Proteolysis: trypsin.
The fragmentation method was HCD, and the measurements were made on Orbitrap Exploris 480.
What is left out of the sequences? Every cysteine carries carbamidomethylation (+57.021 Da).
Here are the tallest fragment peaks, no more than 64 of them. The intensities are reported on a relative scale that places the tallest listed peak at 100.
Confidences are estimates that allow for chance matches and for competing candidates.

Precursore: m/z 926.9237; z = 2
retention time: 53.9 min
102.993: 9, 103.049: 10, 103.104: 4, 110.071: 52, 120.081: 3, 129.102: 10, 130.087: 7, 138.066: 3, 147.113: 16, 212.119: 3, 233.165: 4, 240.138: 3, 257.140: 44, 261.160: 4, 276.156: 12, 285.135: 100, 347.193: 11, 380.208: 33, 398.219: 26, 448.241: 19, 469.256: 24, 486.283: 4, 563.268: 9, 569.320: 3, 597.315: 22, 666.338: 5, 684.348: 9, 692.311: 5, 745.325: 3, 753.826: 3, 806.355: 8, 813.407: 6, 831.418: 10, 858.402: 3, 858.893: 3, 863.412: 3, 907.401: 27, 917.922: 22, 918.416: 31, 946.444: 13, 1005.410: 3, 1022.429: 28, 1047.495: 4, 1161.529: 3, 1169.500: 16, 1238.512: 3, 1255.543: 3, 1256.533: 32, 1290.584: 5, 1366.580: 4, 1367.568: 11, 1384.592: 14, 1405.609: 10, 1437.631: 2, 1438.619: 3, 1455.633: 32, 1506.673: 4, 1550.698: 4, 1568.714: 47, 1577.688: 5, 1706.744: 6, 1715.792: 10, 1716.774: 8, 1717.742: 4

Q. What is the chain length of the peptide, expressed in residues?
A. Its length is 16 residues.

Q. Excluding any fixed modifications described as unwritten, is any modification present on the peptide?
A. Yes. Modification(s): deamidation on N8.

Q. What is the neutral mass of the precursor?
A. The expression (m/z − 1.00728) × 2 evaluates to 1851.833 Da.

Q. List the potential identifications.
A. HFLAQSFN(deam)TNEDTAEK
Estimated confidence: 99%

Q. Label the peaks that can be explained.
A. y1 = 147.113 | y2 = 276.156 | y3 = 347.193 | y4 = 448.241 | y5 = 563.268 | y6 = 692.311 | y7 = 806.355 | y8 = 907.401 | y9 = 1022.429 | y10 = 1169.500 | y11 = 1256.533 | y12 = 1384.592 | y13 = 1455.633 | y14 = 1568.714 | y15 = 1715.792 | y15^2+ = 858.402 | b2 = 285.135 | b3 = 398.219 | b4 = 469.256 | b5 = 597.315 | b6 = 684.348 | b7 = 831.418 | b8 = 946.444 | b9 = 1047.495 | b10 = 1161.529 | b11 = 1290.584 | b12 = 1405.609 | b13^2+ = 753.826 | b14 = 1577.688 | b15 = 1706.744 | y1-H2O = 129.102 | y1-NH3 = 130.087 | y9-NH3 = 1005.410 | y11-H2O = 1238.512 | y12-H2O = 1366.580 | y12-NH3 = 1367.568 | y13-H2O = 1437.631 | y13-NH3 = 1438.619 | y14-H2O = 1550.698 | b3-H2O = 380.208 | b6-H2O = 666.338 | b7-H2O = 813.407 | b13-NH3^2+ = 745.325 | a2 = 257.140 | a5 = 569.320 | p-H2O^2+ = 917.922 | p-NH3^2+ = 918.416 | internal FL-CO = 233.165 | internal FL = 261.160 | imm(H) = 110.071 | imm(F) = 120.081